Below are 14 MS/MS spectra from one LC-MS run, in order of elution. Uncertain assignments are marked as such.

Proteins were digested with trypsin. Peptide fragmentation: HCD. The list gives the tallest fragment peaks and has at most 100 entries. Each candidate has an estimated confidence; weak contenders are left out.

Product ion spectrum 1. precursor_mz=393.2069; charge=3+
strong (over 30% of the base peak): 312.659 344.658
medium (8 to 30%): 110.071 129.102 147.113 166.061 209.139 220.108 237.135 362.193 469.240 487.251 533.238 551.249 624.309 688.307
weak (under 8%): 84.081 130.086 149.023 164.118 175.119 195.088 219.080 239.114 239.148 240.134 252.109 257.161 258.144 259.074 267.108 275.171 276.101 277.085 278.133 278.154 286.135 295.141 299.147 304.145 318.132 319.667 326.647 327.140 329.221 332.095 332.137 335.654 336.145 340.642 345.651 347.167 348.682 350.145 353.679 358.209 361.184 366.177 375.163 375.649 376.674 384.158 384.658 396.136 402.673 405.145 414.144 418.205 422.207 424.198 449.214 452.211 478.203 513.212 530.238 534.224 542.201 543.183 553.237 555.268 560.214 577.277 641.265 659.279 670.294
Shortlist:
- HGQTEHNVKK (prob. 0.90)
Elemental formula: C49H80N18O16; Bond coverage: 7 of 9; Precursor neutral mass: 1176.599 Da
Assignments:
- y1-H2O, 129.10
- y1, 147.11
- immonium H, 110.07
- y1-NH3, 130.09
- b7++, 402.67
- immonium K-NH3, 84.08
- b6++, 345.65
- b5, 553.24
- b8++, 452.21
- b2, 195.09
- b4, 424.20

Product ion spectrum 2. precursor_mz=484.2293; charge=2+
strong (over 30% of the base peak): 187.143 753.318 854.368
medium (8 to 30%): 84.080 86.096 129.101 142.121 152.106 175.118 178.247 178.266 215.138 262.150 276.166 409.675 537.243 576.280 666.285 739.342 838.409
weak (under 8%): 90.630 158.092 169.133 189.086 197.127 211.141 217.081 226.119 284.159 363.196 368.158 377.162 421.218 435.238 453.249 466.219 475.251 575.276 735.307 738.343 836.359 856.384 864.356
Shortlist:
- LTSEC[+71.0371]TSR (prob. 0.90)
Precursor neutral mass: 966.444 Da
Assignments:
- y6, 753.32
- a2, 187.14
- y7, 854.37
- immonium L/I, 86.10
- y4, 537.24
- b2, 215.14
- y5, 666.29
- y1, 175.12
- y2, 262.15
- y1-NH3, 158.09
- b2-H2O, 197.13
- y3, 363.20
- y6-H2O, 735.31
- b3-H2O, 284.16
- y7-H2O, 836.36
- y6++, 377.16
- int SE, 217.08
- y6-H2O++, 368.16
- int TS, 189.09

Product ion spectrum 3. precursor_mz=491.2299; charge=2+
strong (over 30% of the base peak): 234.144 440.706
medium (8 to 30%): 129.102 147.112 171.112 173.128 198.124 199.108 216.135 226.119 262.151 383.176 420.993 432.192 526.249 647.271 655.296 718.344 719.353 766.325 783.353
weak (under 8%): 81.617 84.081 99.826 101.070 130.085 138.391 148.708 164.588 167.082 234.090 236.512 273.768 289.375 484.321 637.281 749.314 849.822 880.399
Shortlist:
- TPQEYESK (prob. 0.99)
Elemental formula: C42H64N10O17; Bond coverage: 6 of 7; Precursor neutral mass: 980.445 Da
Assignments:
- y7++, 440.71
- y2, 234.14
- y1-H2O, 129.10
- y5, 655.30
- y6, 783.35
- y1, 147.11
- a2, 171.11
- y6-NH3, 766.33
- y6-H2O++, 383.18
- y4, 526.25
- b2, 199.11
- y7-NH3++, 432.19
- int PQ, 226.12
- y2-H2O, 216.14
- int PQ-CO, 198.12
- int PQEYE, 647.27
- y7, 880.40
- y5-H2O, 637.28
- immonium Q, 101.07
- immonium K-NH3, 84.08
- y1-NH3, 130.09

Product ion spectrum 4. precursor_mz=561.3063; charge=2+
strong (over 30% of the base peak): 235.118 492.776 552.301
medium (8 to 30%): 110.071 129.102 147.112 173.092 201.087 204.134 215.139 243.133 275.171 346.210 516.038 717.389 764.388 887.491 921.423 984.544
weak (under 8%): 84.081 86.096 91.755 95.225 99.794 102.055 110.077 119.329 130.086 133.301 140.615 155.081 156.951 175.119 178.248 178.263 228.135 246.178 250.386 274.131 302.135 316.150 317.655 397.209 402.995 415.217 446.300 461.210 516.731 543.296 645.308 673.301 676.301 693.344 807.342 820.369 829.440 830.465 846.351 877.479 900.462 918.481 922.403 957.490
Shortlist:
- HPGLGNSIAAGK (prob. 0.99)
Elemental formula: C48H80N16O15; Bond coverage: 8 of 11; Precursor neutral mass: 1120.598 Da
Assignments:
- prec-H2O++, 552.30
- y11++, 492.78
- b2, 235.12
- y10, 887.49
- y1-H2O, 129.10
- y11, 984.54
- y2, 204.13
- y1, 147.11
- immonium H, 110.07
- y3, 275.17
- y8, 717.39
- y4, 346.21
- b10-H2O, 900.46
- y9, 830.47
- immonium L/I, 86.10
- y1-NH3, 130.09
- b3-H2O, 274.13
- b10, 918.48
- int PG, 155.08
- b7-H2O, 645.31
- b9-H2O++, 415.22
- b11-H2O, 957.49
- immonium K-NH3, 84.08
- int GLG, 228.14

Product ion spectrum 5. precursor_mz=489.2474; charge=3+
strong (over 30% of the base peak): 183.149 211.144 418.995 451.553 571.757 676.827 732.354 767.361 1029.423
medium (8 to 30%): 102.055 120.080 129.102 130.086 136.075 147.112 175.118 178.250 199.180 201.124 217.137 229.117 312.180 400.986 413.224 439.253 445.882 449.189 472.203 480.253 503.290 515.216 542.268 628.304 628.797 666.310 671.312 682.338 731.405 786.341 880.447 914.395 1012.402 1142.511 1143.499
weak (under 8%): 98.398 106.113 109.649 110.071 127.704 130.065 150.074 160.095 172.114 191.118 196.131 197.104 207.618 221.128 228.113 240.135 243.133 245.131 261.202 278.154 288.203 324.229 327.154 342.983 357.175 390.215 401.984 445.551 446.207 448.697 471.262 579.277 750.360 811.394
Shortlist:
- IPLIDQDEETHR (prob. 0.99)
Elemental formula: C62H100N18O23; Bond coverage: 11 of 11; Precursor neutral mass: 1464.720 Da
Assignments:
- a2, 183.15
- b2, 211.14
- y11+++, 451.55
- y8, 1029.42
- y11++, 676.83
- y9++, 571.76
- y4, 542.27
- y1, 175.12
- y6, 786.34
- y8++, 515.22
- y9, 1142.51
- y3, 413.22
- int PLID, 439.25
- y10++, 628.30
- y5, 671.31
- y7, 914.40
- y7-NH3++, 449.19
- int PLIDQD, 682.34
- int ID, 229.12
- int IDQD, 472.20
- y8-NH3, 1012.40
- immonium E, 102.06
- int ID-CO, 201.12
- y2, 312.18
- int IDQ, 357.18
- b3, 324.23
- y5-H2O++, 327.15
- immonium H, 110.07
- y7-H2O++, 448.70

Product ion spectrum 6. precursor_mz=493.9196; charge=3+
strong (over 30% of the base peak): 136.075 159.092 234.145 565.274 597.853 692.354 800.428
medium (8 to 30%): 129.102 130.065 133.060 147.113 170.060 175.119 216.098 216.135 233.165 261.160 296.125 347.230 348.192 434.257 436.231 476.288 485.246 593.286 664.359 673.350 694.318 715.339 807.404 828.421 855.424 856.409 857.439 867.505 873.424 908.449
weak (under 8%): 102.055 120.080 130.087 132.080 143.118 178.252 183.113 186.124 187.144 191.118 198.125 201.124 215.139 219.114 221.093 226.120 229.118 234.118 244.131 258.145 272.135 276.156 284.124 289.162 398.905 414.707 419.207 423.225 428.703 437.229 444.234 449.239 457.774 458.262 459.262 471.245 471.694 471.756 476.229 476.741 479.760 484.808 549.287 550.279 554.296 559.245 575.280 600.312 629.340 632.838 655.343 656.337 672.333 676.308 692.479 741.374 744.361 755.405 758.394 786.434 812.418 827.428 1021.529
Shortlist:
- SQDKLTLEEFNR (prob. 0.99)
Elemental formula: C63H102N18O23; Bond coverage: 9 of 11; Precursor neutral mass: 1478.737 Da
Assignments:
- y4, 565.27
- y5, 694.32
- y3, 436.23
- b6, 673.35
- y6, 807.40
- y1, 175.12
- b2, 216.10
- y7, 908.45
- y2, 289.16
- immonium F, 120.08
- b6-H2O, 655.34
- y5-H2O, 676.31
- y8, 1021.53
- y10++, 632.84
- y2-NH3, 272.14
- y3-NH3, 419.21
- immonium E, 102.06
- b5-H2O, 554.30
- b7, 786.43
- b8-H2O++, 449.24

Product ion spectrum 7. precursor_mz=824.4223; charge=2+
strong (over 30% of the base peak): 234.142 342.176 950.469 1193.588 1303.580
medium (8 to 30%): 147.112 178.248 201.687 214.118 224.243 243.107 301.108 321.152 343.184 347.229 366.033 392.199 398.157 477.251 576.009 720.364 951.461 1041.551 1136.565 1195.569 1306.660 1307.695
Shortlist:
- VNQIGSVTESLQAC[+71.0371]K (prob. 0.80)
- VNQIGSVTESIQAC[+71.0371]K (prob. 0.10)
Mass alone cannot separate the I and L versions.
Precursor neutral mass: 1646.830 Da
Assignments (top candidate):
- y11, 1193.59
- b3, 342.18
- y8, 950.47
- y12, 1306.66
- y6, 720.36
- b2, 214.12
- y10, 1136.57
- int NQ, 243.11
- y3, 392.20
- y1, 147.11

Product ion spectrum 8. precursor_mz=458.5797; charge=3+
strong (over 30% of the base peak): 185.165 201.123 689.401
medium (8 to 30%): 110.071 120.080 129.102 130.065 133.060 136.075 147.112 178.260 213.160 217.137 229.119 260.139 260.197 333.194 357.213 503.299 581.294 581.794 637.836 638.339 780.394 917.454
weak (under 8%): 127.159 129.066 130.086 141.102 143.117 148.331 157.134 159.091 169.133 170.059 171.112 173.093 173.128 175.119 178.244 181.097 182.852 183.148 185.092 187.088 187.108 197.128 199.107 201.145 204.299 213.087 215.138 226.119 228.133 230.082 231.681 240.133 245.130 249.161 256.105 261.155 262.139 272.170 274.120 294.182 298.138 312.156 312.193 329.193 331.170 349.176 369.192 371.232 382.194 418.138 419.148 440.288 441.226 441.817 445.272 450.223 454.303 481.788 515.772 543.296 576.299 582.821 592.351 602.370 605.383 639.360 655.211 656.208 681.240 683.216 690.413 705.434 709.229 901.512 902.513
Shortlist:
- VLMLHGFVQSDK (prob. 0.99)
Elemental formula: C62H100N16O17S; Bond coverage: 9 of 11; Precursor neutral mass: 1372.717 Da
Assignments:
- a2, 185.17
- y7, 780.39
- y1-H2O, 129.10
- y1, 147.11
- immonium H, 110.07
- y10++ M+1, 581.79
- y11++ M+1, 638.34
- y8, 917.45
- b2, 213.16
- immonium F, 120.08
- y11++, 637.84
- y10++, 581.29
- y7-NH3++, 382.19
- y1-NH3, 130.09
- y8-H2O++, 450.22
- y5, 576.30
- y9++, 515.77
- y3-H2O, 331.17
- y3, 349.18
- y2, 262.14

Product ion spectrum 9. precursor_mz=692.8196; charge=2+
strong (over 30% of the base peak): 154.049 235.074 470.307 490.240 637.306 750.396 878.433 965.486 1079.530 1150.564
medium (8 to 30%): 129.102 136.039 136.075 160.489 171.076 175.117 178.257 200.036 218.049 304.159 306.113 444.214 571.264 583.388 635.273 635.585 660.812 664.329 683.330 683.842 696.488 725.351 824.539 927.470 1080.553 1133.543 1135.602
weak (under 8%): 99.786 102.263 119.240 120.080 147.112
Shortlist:
- SM(+15.99)ANSQLFWER (prob. 0.99)
Elemental formula: C60H89N17O19S; Bond coverage: 8 of 10; Precursor neutral mass: 1383.625 Da
Assignments:
- y9, 1150.56
- b2, 235.07
- y8, 1079.53
- y4, 637.31
- y7, 965.49
- y3, 490.24
- y5, 750.40
- y1, 175.12
- b2-CH4SO, 171.08
- y2, 304.16
- b3, 306.11
- y9-NH3, 1133.54
- immonium F, 120.08

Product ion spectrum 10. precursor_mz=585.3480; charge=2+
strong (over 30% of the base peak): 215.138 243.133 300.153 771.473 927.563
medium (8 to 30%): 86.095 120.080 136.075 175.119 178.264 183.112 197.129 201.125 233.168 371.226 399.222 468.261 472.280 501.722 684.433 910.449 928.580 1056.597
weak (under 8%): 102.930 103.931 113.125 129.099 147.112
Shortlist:
- LEGVSVLSPLR (prob. 0.99)
Elemental formula: C52H92N14O16; Bond coverage: 7 of 10; Precursor neutral mass: 1168.681 Da
Assignments:
- y7, 771.47
- y9, 927.56
- b2, 243.13
- a2, 215.14
- b3, 300.15
- a4, 371.23
- immonium L/I, 86.10
- y4, 472.28
- int LS-H2O, 183.11
- y6, 684.43
- int LS, 201.13
- y1, 175.12
- y10, 1056.60
- b4, 399.22

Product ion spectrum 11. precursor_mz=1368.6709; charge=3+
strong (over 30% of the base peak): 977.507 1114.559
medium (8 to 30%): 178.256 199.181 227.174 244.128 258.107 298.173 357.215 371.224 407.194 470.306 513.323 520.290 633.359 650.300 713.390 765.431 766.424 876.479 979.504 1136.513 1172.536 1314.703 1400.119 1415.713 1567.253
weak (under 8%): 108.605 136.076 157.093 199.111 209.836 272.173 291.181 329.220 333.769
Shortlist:
- IISGVYSGVTTVELDNLAAETC[+71.0371]AYM[+15.9949]TTVHPDYATLAAR (prob. 0.90)
Precursor neutral mass: 4102.991 Da
Assignments:
- y9, 977.51
- y10, 1114.56
- y7, 765.43
- a2, 199.18
- int SGV, 244.13
- y5-H2O, 513.32
- y13, 1415.71
- b9, 876.48
- b2, 227.17
- y12, 1314.70
- b4, 371.22
- b5, 470.31
- b6, 633.36
- y20++, 1136.51
- immonium Y, 136.08

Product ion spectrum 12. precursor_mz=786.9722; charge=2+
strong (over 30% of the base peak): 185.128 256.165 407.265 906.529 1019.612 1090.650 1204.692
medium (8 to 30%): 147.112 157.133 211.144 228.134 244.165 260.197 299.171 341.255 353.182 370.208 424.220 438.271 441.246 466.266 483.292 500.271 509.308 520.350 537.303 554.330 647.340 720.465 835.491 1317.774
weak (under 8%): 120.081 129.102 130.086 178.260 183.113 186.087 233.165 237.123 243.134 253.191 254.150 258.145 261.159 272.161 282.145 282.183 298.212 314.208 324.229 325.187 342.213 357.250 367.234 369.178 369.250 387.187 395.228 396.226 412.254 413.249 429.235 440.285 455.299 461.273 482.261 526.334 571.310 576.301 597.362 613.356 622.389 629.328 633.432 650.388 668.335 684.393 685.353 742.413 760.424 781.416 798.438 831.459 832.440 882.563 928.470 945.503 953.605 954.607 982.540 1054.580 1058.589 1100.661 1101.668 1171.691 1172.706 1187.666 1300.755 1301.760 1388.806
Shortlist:
- LAALNALADSLIFIK (prob. 0.99)
Elemental formula: C74H125N17O20; Bond coverage: 13 of 14; Precursor neutral mass: 1571.930 Da
Assignments:
- b3, 256.17
- y8, 906.53
- b2, 185.13
- y11, 1204.69
- y9, 1019.61
- y3, 407.27
- y10, 1090.65
- y7, 835.49
- int ALN, 299.17
- int AALN, 370.21
- b5-NH3, 466.27
- b6-NH3, 537.30
- a2, 157.13
- y6, 720.47
- b6, 554.33
- a4, 341.26
- y4, 520.35
- y12, 1317.77
- y1, 147.11
- y2, 260.20
- b5, 483.29
- int LN, 228.13
- b4, 369.25
- y13, 1388.81
- y11-NH3, 1187.67
- b7-NH3, 650.39
- y5, 633.43
- int NA, 186.09
- int DSLI, 429.24
- int IF, 261.16
- int IF-CO, 233.17
- a6, 526.33
- y12-NH3 M+1, 1301.76
- int LADS, 387.19
- y1-H2O, 129.10
- y1-NH3, 130.09
- immonium F, 120.08
- a5, 455.30
- int SLI, 314.21
- int SLIF, 461.27
- y12-NH3, 1300.76
- int LNAL, 412.25
Another precursor seems to contribute: TGIEAFAEALLVIPK, 2+, precursor 786.46. Ions: y2 244.17, b3 272.16, y3 357.25, y8 882.56, y9 953.61

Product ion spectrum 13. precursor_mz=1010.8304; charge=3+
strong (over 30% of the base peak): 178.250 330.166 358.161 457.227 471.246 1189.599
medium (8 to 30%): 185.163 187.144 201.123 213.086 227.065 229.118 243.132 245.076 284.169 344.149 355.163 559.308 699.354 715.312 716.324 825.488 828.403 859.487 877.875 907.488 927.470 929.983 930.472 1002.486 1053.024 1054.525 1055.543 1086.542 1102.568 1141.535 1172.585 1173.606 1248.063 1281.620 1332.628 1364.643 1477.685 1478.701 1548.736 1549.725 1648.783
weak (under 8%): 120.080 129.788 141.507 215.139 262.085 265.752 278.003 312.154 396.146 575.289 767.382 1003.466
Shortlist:
- [+42.0106]-SDILDEIVIEDVVANC[+71.0371]PQEFLQYHK (prob. 0.90)
Precursor neutral mass: 3029.469 Da
Assignments:
- b3, 358.16
- y9, 1189.60
- a3, 330.17
- b4, 471.25
- int DILD, 457.23
- y12, 1548.74
- y9-NH3, 1172.59
- int DI, 229.12
- int DI-CO, 201.12
- b2-H2O, 227.07
- b2, 245.08
- y11 M+1, 1478.70
- y11, 1477.69
- y2, 284.17
- b6, 715.31
- b8, 927.47
- int PQE, 355.16
- b7, 828.40
- int EI, 243.13
- immonium F, 120.08
- y4, 575.29
- int EI-CO, 215.14

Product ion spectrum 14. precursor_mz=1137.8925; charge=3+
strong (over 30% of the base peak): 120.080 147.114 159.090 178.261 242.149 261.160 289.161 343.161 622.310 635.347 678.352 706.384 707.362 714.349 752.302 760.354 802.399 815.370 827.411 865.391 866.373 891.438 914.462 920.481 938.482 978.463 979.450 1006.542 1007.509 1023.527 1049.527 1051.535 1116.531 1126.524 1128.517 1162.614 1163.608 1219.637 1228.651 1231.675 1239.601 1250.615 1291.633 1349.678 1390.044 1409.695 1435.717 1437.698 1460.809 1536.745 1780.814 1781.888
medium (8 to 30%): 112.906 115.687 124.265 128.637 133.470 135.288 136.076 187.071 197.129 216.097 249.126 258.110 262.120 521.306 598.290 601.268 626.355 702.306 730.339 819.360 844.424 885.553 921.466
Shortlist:
- ADGESQNLVETLIFNPFTSGELEDVANNFIK (prob. 0.90)
Elemental formula: C151H231N37O53; Bond coverage: 11 of 30; Precursor neutral mass: 3410.656 Da
Assignments:
- b12-H2O, 1239.60
- immonium F, 120.08
- y6, 706.38
- y9, 1049.53
- y8, 920.48
- y10 M+1, 1163.61
- y10, 1162.61
- y13, 1435.72
- y14, 1536.75
- y14-NH3++, 760.35
- y1, 147.11
- y5, 635.35
- y4++, 261.16
- y11, 1291.63
- a3, 216.10
- y4, 521.31
- b2, 187.07